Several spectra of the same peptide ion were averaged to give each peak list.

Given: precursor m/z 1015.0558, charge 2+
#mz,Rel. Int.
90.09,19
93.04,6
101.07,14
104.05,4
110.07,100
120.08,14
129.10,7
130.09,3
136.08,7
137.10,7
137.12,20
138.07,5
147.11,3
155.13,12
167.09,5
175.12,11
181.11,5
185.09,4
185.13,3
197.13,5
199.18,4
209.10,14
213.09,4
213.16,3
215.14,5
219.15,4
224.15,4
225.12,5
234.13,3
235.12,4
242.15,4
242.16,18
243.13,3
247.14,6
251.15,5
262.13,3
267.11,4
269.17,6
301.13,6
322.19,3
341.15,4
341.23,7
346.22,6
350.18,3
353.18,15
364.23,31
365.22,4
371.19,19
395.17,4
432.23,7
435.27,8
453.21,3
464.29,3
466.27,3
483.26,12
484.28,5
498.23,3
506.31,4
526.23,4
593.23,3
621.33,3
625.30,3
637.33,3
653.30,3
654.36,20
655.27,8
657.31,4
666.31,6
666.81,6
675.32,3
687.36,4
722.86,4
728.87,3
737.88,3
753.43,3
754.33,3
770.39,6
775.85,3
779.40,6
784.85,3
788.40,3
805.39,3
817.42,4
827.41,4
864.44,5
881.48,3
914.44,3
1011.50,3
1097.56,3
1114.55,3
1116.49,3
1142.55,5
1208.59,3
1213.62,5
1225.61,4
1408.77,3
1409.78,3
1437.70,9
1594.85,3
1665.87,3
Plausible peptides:
* ILHAADATGR[+10.0083]EVETTLVSK[+8.0142]: 99%
Modified residues: a heavy SILAC label on R10 and a heavy SILAC label on K19
Theoretical neutral mass: 2028.0970 Da
Matched intensity: 39%
Cleavages seen: 10 of 18
Taxon: Escherichia coli
Order not fixed by the main ion series: I1-H3, A7-E13
Fragment assignments:
110.07	immonium H
137.12	y(1)-18
155.13	y(1)
199.18	a(2)
224.15	y(2)-18
242.16	y(2)
322.19	int LHA
341.23	y(3)
346.22	b(3)-18
353.18	int GR[+10.0083]E
364.23	b(3)
395.17	int HAAD
435.27	b(4)
506.31	b(5)
621.33	b(6)
687.36	b(13)^2
728.87	b(14)-18^2
737.88	b(14)^2
779.40	b(15)-18^2
788.40	b(15)^2
1408.77	y(13)
1409.78	y(13) M+1
1594.85	y(15)
1665.87	y(16)

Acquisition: Source organism: Escherichia coli. For these spectra the fragmentation method was HCD.